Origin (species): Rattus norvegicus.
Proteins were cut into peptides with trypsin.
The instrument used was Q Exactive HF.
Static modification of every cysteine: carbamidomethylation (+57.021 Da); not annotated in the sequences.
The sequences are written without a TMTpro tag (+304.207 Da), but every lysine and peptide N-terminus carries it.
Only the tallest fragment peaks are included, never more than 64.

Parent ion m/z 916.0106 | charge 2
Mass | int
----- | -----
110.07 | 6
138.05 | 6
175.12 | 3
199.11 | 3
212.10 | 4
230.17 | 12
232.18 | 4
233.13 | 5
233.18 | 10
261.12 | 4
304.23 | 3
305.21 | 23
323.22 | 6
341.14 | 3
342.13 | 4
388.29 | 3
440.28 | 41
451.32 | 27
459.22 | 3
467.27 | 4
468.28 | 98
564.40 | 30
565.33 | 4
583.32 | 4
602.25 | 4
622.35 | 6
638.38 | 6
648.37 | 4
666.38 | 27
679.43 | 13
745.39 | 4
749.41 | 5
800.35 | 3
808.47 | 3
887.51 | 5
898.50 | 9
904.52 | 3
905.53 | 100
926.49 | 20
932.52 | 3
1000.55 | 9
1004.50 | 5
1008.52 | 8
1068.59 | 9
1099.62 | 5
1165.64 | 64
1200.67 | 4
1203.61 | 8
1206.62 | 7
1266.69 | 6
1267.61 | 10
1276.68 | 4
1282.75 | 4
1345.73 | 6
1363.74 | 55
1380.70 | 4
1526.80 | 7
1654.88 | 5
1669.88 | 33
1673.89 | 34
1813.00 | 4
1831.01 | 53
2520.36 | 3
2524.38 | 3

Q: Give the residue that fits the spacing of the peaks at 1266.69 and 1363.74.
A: The residue mass of proline (P) is 97.05, which matches the gap of 97.05.

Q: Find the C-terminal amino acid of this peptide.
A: It is lysine (K).

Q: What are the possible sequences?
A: YPTPYPEDLK
ID confidence: near certain
Close rivals: -

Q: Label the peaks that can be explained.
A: 451.32 is y1, 564.40 is y2, 679.43 is y3, 808.47 is y4, 905.53 is y5, 1068.59 is y6, 1165.64 is y7, 583.32 is y7++, 1266.69 is y8, 1363.74 is y9, 468.28 is b1, 565.33 is b2, 666.38 is b3, 926.49 is b5, 1267.61 is b8, 1380.70 is b9, 887.51 is y5-H2O, 1345.73 is y9-H2O, 648.37 is b3-H2O, 440.28 is a1, 638.38 is a3, 898.50 is a5, 1831.01 is prec, 199.11 is internal PT, 233.13 is internal PY-CO, 261.12 is internal PY, 342.13 is internal PED, 459.22 is internal PTPY, 602.25 is internal PYPED, 305.21 is tag ion

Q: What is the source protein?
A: Leucine-rich repeat-containing protein 7 (Lrrc7, P70587), residues 568 to 577 (other genes whose proteins hold it: 3).

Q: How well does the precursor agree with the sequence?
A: m/z (calc) = 916.0103; error = +0.3 ppm.